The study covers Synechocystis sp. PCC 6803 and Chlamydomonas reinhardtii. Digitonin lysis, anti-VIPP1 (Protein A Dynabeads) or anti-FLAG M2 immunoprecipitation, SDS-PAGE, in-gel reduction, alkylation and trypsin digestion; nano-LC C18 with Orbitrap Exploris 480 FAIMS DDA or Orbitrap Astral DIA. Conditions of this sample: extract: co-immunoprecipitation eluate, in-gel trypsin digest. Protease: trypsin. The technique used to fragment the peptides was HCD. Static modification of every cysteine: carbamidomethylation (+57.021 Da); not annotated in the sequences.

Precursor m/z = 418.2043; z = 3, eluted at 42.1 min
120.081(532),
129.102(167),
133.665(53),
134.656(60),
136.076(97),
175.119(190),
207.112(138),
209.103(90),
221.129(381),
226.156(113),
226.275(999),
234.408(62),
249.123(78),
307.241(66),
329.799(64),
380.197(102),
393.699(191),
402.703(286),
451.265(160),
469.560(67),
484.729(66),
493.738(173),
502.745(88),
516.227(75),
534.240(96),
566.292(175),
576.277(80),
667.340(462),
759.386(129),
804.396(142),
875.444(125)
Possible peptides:
  TFEAHTDYIR | 99%
Formula: C56H81N15O18 | Monoisotopic mass: 1251.5884 Da | Precursor error: +2.1 ppm | Explained intensity: 59% | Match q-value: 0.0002 | Protein match: Coatomer subunit beta' (CHLRE_02g118500v5, A8JGS8) | Protein positions: 94-103 | Protein's organism: Chlamydomonas reinhardtii
Explained peaks:
120.081(532) (Imm-F),
129.102(167) (?),
133.665(53) (?),
134.656(60) (?),
136.076(97) (Imm-Y),
175.119(190) (y(1)),
207.112(138) (?),
209.103(90) (internal-AH),
221.129(381) (a(2)),
226.156(113) (?),
226.275(999) (?),
234.408(62) (?),
249.123(78) (b(2)),
307.241(66) (?),
329.799(64) (?),
380.197(102) (?),
393.699(191) (y(6)-H2O²⁺),
402.703(286) (y(6)²⁺),
451.265(160) (y(3)),
469.560(67) (?),
484.729(66) (?),
493.738(173) (y(8)-H2O²⁺),
502.745(88) (y(8)²⁺),
516.227(75) (?),
534.240(96) (?),
566.292(175) (y(4)),
576.277(80) (y(9)²⁺),
667.340(462) (y(5)),
759.386(129) (?),
804.396(142) (y(6)),
875.444(125) (y(7))